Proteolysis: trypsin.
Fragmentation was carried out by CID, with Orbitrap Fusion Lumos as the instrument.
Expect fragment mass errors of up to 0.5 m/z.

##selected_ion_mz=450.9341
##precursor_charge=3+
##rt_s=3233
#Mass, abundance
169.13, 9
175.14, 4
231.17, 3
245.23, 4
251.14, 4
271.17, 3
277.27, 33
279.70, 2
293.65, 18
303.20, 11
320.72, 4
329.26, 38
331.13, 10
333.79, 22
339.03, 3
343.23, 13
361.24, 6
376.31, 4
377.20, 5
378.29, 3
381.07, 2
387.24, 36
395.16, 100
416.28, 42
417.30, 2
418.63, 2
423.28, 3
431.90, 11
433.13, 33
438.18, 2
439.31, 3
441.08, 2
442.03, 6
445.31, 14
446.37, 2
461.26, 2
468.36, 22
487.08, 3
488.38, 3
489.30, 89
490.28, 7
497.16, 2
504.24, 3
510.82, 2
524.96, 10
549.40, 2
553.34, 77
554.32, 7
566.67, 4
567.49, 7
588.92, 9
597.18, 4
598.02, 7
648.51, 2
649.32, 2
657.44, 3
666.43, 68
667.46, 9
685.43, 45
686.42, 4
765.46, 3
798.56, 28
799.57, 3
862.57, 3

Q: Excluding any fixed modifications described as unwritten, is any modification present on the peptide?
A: Yes. The peptide carries the following: a TMT 6/10/11-plex tag on the N-terminus.

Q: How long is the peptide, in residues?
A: A total of 9 residues.

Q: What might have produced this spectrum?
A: [TMT6plex]-MQPVIHLQR
Est. probability: 99%

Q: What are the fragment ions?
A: [(175.14, "y1+"), (303.20, "y2+"), (416.28, "y3+"), (553.34, "y4+"), (277.27, "y4++"), (666.43, "y5+"), (333.79, "y5++"), (765.46, "y6+"), (862.57, "y7+"), (431.90, "y7++"), (331.13, "y8+++"), (361.24, "b1+"), (489.30, "b2+"), (293.65, "b3++"), (685.43, "b4+"), (343.23, "b4++"), (798.56, "b5+"), (468.36, "b6++"), (524.96, "b7++"), (588.92, "b8++"), (445.31, "prec-H2O+++"), (417.30, "y3+ isotope"), (490.28, "b2+ isotope"), (554.32, "y4+ isotope"), (667.46, "y5+ isotope"), (686.42, "b4+ isotope"), (799.57, "b5+ isotope")]

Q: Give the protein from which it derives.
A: Kinetochore-associated protein NSL1 homolog (NSL1, Q96IY1), residues 207 to 215.

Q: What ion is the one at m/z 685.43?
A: m/z 685.43 is due to b4+, that is, the first 4 residues (MQPV), charge 1+.

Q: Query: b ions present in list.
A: b1, b2, b3, b4, b5, b6, b7 and b8.